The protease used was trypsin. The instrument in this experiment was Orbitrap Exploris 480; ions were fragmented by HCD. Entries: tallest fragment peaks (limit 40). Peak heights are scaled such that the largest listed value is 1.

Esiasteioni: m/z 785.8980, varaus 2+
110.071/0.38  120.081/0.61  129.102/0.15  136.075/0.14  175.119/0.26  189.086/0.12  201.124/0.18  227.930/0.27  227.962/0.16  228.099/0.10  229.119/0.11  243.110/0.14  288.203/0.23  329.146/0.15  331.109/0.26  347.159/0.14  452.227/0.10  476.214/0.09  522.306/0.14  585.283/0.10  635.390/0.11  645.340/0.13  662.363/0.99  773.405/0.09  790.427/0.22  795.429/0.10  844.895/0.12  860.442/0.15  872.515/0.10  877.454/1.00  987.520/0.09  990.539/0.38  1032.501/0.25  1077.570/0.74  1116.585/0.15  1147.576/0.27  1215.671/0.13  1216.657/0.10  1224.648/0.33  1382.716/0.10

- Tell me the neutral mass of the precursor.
  Computed: 1569.781 Da. Method: (m/z − 1.00728) × 2.

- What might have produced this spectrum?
  STGTFSLSQPLNYR
ID confidence: 0.99

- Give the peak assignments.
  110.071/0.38[?]  120.081/0.61[imm F]  129.102/0.15[?]  136.075/0.14[imm Y]  175.119/0.26[y_1]  189.086/0.12[b_2]  201.124/0.18[internal SL]  227.930/0.27[?]  227.962/0.16[?]  228.099/0.10[b_3-H2O]  229.119/0.11[?]  243.110/0.14[?]  288.203/0.23[?]  329.146/0.15[b_4-H2O]  331.109/0.26[?]  347.159/0.14[b_4]  452.227/0.10[y_3]  476.214/0.09[b_5-H2O]  522.306/0.14[?]  585.283/0.10[?]  635.390/0.11[?]  645.340/0.13[y_5-NH3]  662.363/0.99[y_5]  773.405/0.09[y_6-NH3]  790.427/0.22[y_6]  795.429/0.10[?]  844.895/0.12[?]  860.442/0.15[?]  872.515/0.10[?]  877.454/1.00[y_7]  987.520/0.09[?]  990.539/0.38[y_8]  1032.501/0.25[?]  1077.570/0.74[y_9]  1116.585/0.15[?]  1147.576/0.27[?]  1215.671/0.13[?]  1216.657/0.10[?]  1224.648/0.33[y_10]  1382.716/0.10[y_12]